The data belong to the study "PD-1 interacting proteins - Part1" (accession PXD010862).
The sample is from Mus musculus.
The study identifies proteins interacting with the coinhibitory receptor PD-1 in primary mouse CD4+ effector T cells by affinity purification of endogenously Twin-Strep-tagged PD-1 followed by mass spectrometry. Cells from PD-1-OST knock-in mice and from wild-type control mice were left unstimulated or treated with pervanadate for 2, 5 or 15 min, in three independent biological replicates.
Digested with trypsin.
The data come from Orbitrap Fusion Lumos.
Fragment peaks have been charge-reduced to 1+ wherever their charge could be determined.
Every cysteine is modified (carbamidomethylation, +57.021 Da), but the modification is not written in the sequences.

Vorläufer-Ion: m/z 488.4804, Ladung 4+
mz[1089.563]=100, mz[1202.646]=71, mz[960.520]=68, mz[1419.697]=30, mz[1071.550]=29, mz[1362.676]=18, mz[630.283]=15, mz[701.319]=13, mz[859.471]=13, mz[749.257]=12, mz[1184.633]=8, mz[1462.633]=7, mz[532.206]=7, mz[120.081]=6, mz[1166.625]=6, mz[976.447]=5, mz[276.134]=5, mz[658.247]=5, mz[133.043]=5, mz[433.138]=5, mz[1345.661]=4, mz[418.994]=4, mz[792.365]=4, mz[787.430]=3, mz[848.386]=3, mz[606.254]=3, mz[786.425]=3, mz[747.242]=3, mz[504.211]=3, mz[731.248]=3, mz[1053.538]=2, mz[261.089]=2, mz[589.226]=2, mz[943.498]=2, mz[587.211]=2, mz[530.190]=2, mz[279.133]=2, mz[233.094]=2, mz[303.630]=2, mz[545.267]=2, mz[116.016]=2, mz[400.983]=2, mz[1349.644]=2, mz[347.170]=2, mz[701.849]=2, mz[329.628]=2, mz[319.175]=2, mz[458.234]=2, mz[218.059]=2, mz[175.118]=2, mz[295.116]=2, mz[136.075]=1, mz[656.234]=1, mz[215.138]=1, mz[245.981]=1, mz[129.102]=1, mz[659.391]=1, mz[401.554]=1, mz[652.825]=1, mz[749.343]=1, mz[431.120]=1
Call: MEDGVGCLETAEEAKRR
Estimated confidence: very high, 99%
PTMs: only the fixed ones
Intensity explained: 76%
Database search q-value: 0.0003
Source protein: Myosin-9 (Myh9, Q8VDD5)
Taxon: Mus musculus
Precursor neutral mass: 1949.892 Da
Order not shown by the fragments: M1-E2, D3-G4, A11-E12, E13-R16
Annotation:
mz[1089.563]=100 <y9>, mz[1202.646]=71 <y10>, mz[960.520]=68 <y8>, mz[1419.697]=30 <y12>, mz[1071.550]=29 <y9-H2O>, mz[1362.676]=18 <y11>, mz[630.283]=15 <unassigned>, mz[701.319]=13 <unassigned>, mz[859.471]=13 <y7>, mz[749.257]=12 <b7>, mz[1184.633]=8 <y10-H2O>, mz[1462.633]=7 <unassigned>, mz[532.206]=7 <b5>, mz[120.081]=6 <unassigned>, mz[1166.625]=6 <unassigned>, mz[976.447]=5 <unassigned>, mz[276.134]=5 <unassigned>, mz[658.247]=5 <unassigned>, mz[133.043]=5 <Imm-C(cam)>, mz[433.138]=5 <b4>, mz[1345.661]=4 <y11-NH3>, mz[418.994]=4 <unassigned>, mz[792.365]=4 <unassigned>, mz[787.430]=3 <unassigned>, mz[848.386]=3 <unassigned>, mz[606.254]=3 <unassigned>, mz[786.425]=3 <unassigned>, mz[747.242]=3 <unassigned>, mz[504.211]=3 <a5>, mz[731.248]=3 <b7-H2O>, mz[1053.538]=2 <unassigned>, mz[261.089]=2 <b2>, mz[589.226]=2 <b6>, mz[943.498]=2 <y8-NH3>, mz[587.211]=2 <unassigned>, mz[530.190]=2 <unassigned>, mz[279.133]=2 <unassigned>, mz[233.094]=2 <a2>, mz[303.630]=2 <unassigned>, mz[545.267]=2 <unassigned>, mz[116.016]=2 <unassigned>, mz[400.983]=2 <unassigned>, mz[1349.644]=2 <unassigned>, mz[347.170]=2 <unassigned>, mz[701.849]=2 <unassigned>, mz[329.628]=2 <unassigned>, mz[319.175]=2 <unassigned>, mz[458.234]=2 <unassigned>, mz[218.059]=2 <int GC>, mz[175.118]=2 <y1>, mz[295.116]=2 <unassigned>, mz[136.075]=1 <unassigned>, mz[656.234]=1 <unassigned>, mz[215.138]=1 <unassigned>, mz[245.981]=1 <unassigned>, mz[129.102]=1 <unassigned>, mz[659.391]=1 <y5>, mz[401.554]=1 <y10^3>, mz[652.825]=1 <unassigned>, mz[749.343]=1 <unassigned>, mz[431.120]=1 <unassigned>